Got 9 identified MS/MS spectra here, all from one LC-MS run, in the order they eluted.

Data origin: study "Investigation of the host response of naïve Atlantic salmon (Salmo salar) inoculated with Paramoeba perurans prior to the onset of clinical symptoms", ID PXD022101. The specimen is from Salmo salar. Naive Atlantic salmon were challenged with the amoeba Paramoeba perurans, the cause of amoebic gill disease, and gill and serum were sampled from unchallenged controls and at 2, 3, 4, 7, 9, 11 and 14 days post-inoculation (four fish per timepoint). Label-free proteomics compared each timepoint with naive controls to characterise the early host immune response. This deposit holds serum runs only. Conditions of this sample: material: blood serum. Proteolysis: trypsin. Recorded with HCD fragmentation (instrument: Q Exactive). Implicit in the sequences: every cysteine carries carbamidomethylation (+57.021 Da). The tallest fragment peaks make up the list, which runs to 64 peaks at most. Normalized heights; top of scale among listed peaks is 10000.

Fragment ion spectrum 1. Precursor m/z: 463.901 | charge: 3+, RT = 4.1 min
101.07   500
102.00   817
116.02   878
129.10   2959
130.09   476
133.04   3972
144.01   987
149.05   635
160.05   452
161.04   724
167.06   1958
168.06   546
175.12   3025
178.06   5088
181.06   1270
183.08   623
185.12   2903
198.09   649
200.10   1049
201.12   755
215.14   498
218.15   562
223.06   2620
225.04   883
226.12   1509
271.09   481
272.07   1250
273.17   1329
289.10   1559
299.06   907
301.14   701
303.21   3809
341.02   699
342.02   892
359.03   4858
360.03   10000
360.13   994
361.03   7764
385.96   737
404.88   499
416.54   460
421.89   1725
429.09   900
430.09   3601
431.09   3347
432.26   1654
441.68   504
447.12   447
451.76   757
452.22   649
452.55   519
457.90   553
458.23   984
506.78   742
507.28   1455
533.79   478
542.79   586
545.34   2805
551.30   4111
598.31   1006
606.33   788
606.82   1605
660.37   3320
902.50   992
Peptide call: CQAQNKDLEKR - confident, 99%
Bonds covered: 8 of 10
From protein: Leucine-rich repeat-containing protein DDB_G0290503 isoform X1 (LOC106569441, A0ABM3CUI0)
Peak identities: 175.12 y1 | 303.21 y2 | 432.26 y3 | 545.34 y4 | 273.17 y4^2 | 660.37 y5 | 902.50 y7 | 451.76 y7^2 | 551.30 y9^2 | 289.10 b2 | 360.13 b3 | 506.78 y8-18^2 | 507.28 y8-17^2 | 542.79 y9-17^2 | 606.33 y10-18^2 | 606.82 y10-17^2 | 271.09 b2-18 | 272.07 b2-17 | 133.04 a1 | 457.90 parent-18^3 | 458.23 parent-17^3 | 101.07 imm(Q)

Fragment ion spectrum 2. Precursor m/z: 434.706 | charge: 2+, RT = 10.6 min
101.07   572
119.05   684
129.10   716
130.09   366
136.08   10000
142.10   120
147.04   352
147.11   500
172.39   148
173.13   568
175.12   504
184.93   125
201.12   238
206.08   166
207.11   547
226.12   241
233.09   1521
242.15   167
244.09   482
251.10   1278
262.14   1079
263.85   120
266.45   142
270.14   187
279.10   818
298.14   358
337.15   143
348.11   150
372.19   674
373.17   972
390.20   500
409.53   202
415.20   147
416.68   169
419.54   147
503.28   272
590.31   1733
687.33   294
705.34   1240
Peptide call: YDSLQDK - confident, 99%
Bonds covered: 6 of 6
From protein: Leucine-rich repeat-containing protein DDB_G0290503 isoform X1 (LOC106569441, A0ABM3CUI0)
Peak identities: 147.11 y1 | 262.14 y2 | 390.20 y3 | 503.28 y4 | 590.31 y5 | 705.34 y6 | 279.10 b2 | 129.10 y1-18 | 130.09 y1-17 | 372.19 y3-18 | 373.17 y3-17 | 687.33 y6-18 | 348.11 b3-18 | 251.10 a2 | 173.13 int. SL-28 | 201.12 int. SL | 242.15 int. LQ | 244.09 int. QD | 101.07 imm(Q) | 136.08 imm(Y)

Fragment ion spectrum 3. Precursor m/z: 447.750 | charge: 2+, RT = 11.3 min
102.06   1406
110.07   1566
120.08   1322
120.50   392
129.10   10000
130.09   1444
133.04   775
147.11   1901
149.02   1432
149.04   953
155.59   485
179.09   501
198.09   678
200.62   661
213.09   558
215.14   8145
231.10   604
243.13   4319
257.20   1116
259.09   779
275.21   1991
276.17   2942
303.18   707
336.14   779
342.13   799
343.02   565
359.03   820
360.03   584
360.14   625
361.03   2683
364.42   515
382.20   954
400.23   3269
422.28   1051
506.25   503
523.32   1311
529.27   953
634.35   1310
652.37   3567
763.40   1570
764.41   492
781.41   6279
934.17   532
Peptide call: IEETFKK - confident, 99%
Bonds covered: 6 of 6
Peak identities: 147.11 y1 | 275.21 y2 | 422.28 y3 | 523.32 y4 | 652.37 y5 | 781.41 y6 | 243.13 b2 | 129.10 y1-18 | 130.09 y1-17 | 257.20 y2-18 | 634.35 y5-18 | 763.40 y6-18 | 382.20 y6-18^2 | 215.14 a2 | 213.09 int. ET-18 | 231.10 int. ET | 259.09 int. EE | 276.17 int. FK | 342.13 int. EET-18 | 360.14 int. EET | 102.06 imm(E) | 120.08 imm(F)

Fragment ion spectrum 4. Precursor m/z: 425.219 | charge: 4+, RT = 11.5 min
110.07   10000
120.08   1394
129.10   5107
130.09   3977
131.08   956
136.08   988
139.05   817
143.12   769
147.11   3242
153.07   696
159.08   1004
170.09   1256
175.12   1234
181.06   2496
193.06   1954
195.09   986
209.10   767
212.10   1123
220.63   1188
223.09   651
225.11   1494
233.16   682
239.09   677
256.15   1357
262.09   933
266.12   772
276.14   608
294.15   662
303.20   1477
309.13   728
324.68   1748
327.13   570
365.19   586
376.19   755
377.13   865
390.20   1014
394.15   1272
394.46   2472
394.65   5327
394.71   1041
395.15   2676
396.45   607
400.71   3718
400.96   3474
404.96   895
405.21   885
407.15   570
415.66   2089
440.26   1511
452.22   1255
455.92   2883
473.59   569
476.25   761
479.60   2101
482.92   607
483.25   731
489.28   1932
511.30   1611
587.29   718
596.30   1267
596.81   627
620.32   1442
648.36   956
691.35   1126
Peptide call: NM[+15.9949]ATRPYSIHAHGVK - confident, 99%
Bonds covered: 7 of 14
From protein: ferroxidase (cp, A0A1S3KL83)
Peak identities: 147.11 y1 | 303.20 y3 | 440.26 y4 | 220.63 y4^2 | 511.30 y5 | 256.15 y5^2 | 648.36 y6 | 324.68 y6^2 | 455.92 y12^3 | 479.60 y13^3 | 262.09 b2 | 129.10 y1-18 | 130.09 y1-17 | 266.12 int. AHG | 365.19 int. AHGV | 110.07 imm(H) | 136.08 imm(Y)

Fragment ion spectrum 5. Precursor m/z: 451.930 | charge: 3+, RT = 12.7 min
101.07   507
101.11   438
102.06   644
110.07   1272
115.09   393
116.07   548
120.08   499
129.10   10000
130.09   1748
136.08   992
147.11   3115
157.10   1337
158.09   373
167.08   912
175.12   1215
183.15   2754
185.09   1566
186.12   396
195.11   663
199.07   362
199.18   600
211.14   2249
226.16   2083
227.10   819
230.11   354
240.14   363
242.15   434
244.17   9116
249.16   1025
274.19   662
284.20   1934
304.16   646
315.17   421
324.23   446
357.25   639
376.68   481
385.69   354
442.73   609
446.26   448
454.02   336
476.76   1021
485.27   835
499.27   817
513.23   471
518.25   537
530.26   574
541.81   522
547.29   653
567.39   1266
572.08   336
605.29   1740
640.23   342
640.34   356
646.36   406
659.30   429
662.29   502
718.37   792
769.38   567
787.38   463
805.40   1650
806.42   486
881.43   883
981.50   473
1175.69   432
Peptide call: KDTQGKEPIIPK - confident, 99%
Bonds covered: 6 of 11
From protein: Haptoglobin (hp, A0A1S3PTD3)
Peak identities: 147.11 y1 | 244.17 y2 | 357.25 y3 | 567.39 y5 | 284.20 y5^2 | 530.26 b5 | 442.73 b8^2 | 499.27 b9^2 | 129.10 y1-18 | 130.09 y1-17 | 226.16 y2-18 | 227.10 b2-17 | 513.23 b5-17 | 640.34 b6-18 | 385.69 b7-17^2 | 101.11 a1 | 446.26 parent-17^3 | 315.17 int. GKE | 324.23 int. PII | 101.07 imm(Q) | 102.06 imm(E)

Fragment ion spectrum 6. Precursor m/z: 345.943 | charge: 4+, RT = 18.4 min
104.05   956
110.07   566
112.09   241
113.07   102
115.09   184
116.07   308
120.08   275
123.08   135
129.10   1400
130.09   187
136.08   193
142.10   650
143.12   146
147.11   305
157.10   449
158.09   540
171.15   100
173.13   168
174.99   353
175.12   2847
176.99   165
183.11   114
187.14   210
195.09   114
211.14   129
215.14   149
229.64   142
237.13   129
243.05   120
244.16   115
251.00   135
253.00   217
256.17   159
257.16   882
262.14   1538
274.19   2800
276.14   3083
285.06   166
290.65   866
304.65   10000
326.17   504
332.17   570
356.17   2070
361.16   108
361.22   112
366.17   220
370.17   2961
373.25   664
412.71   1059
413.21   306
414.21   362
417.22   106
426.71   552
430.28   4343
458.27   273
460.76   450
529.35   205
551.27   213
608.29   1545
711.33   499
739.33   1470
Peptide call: RQEHGMIVGVVR - confident, 99%
Bonds covered: 9 of 11
From protein: Fibulin-1 (FBLN1, B5X3N0)
Peak identities: 175.12 y1 | 274.19 y2 | 373.25 y3 | 430.28 y4 | 529.35 y5 | 414.21 b3 | 551.27 b4 | 276.14 b4^2 | 608.29 b5 | 304.65 b5^2 | 739.33 b6 | 370.17 b6^2 | 426.71 b7^2 | 158.09 y1-17 | 257.16 y2-17 | 361.16 b6-18^2 | 711.33 a6 | 129.10 int. VG-28 | 157.10 int. VG | 195.09 int. HG | 256.17 int. VGV | 104.05 imm(M) | 110.07 imm(H) | 112.09 imm(R-17)

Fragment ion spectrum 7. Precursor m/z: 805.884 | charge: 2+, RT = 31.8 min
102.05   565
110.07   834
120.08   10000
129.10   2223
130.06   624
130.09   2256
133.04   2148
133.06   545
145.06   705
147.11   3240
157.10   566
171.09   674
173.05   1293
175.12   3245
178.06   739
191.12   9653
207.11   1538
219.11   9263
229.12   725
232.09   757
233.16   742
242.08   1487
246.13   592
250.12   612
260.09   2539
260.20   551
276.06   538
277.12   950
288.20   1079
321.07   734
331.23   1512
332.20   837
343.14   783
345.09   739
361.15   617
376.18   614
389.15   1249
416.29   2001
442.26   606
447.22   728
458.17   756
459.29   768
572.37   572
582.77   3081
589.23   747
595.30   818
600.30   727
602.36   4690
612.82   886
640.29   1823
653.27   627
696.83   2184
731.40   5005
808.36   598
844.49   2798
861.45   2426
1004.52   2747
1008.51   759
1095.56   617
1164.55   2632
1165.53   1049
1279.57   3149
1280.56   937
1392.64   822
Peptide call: AFLDCCIEGEKLR - confident, 99%
Bonds covered: 10 of 12
From protein: Complement C4 (LOC106573398, A0ABM3EVL7)
Peak identities: 175.12 y1 | 288.20 y2 | 416.29 y3 | 602.36 y5 | 731.40 y6 | 844.49 y7 | 1004.52 y8 | 1164.55 y9 | 582.77 y9^2 | 1279.57 y10 | 640.29 y10^2 | 1392.64 y11 | 696.83 y11^2 | 219.11 b2 | 332.20 b3 | 447.22 b4 | 653.27 b11-18^2 | 191.12 a2 | 229.12 int. LD | 276.06 int. DC | 321.07 int. CC | 376.18 int. FLD | 389.15 int. LDC | 102.05 imm(E) | 120.08 imm(F) | 133.04 imm(C(cam))

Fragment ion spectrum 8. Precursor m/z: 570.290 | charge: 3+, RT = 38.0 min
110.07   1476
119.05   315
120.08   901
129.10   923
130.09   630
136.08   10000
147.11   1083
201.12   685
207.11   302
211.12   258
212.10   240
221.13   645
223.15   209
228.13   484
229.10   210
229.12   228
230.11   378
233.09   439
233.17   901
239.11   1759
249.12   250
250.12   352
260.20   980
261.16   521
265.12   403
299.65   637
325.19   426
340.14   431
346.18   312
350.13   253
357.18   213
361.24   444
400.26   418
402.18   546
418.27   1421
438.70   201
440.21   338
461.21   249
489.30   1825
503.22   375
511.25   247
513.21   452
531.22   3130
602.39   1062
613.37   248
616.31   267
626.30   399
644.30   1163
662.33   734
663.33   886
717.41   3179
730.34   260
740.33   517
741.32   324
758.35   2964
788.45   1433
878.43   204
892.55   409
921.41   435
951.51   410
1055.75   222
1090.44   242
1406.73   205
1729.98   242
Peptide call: HTYEINYADLAGTLK - confident, 99%
Bonds covered: 13 of 14
From protein: Apolipoprotein B-100 (apoba, A0A1S3SQ44)
Peak identities: 147.11 y1 | 260.20 y2 | 361.24 y3 | 418.27 y4 | 489.30 y5 | 602.39 y6 | 717.41 y7 | 788.45 y8 | 951.51 y9 | 239.11 b2 | 402.18 b3 | 531.22 b4 | 644.30 b5 | 758.35 b6 | 921.41 b7 | 461.21 b7^2 | 129.10 y1-18 | 130.09 y1-17 | 400.26 y4-18 | 201.12 y4-17^2 | 513.21 b4-18 | 626.30 b5-18 | 740.33 b6-18 | 741.32 b6-17 | 1090.44 b9-17 | 211.12 a2 | 503.22 a4 | 616.31 a5 | 212.10 int. AGT-18 | 228.13 int. IN | 230.11 int. AGT | 265.12 int. TY | 357.18 int. EIN | 110.07 imm(H) | 136.08 imm(Y)

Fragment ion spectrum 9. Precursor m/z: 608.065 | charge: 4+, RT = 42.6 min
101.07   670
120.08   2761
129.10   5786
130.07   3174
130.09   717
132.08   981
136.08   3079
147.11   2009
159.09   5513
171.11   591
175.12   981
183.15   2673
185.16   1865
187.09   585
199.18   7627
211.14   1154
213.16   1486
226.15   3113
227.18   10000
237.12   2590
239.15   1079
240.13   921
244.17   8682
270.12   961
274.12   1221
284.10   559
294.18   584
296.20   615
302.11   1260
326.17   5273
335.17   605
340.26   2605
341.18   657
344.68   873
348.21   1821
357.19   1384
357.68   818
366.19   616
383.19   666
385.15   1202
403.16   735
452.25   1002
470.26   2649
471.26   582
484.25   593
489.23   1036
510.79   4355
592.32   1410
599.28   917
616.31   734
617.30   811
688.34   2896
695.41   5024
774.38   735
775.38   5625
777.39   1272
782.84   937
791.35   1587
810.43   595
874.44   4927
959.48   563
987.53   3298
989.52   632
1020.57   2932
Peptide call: QKFETPLDWTYPLDPKPEPK - probable, 90%
Bonds covered: 9 of 19
From protein: Zona pellucida sperm-binding protein 3 (LOC100380781, A0A1S3KPB9)
Peak identities: 147.11 y1 | 244.17 y2 | 470.26 y4 | 695.41 y6 | 348.21 y6^2 | 810.43 y7 | 1020.57 y9 | 510.79 y9^2 | 592.32 y10^2 | 366.19 b6^2 | 959.48 b8 | 129.10 y1-18 | 130.09 y1-17 | 226.15 y2-18 | 452.25 y4-18 | 239.15 b2-18 | 240.13 b2-17 | 120.08 b2-18^2 | 616.31 b5-18 | 617.30 b5-17 | 357.19 b6-18^2 | 101.07 a1 | 326.17 int. PLD | 341.18 int. DPK | 385.15 int. DWT-18 | 403.16 int. DWT | 489.23 int. YPLD | 136.08 imm(Y) | 159.09 imm(W)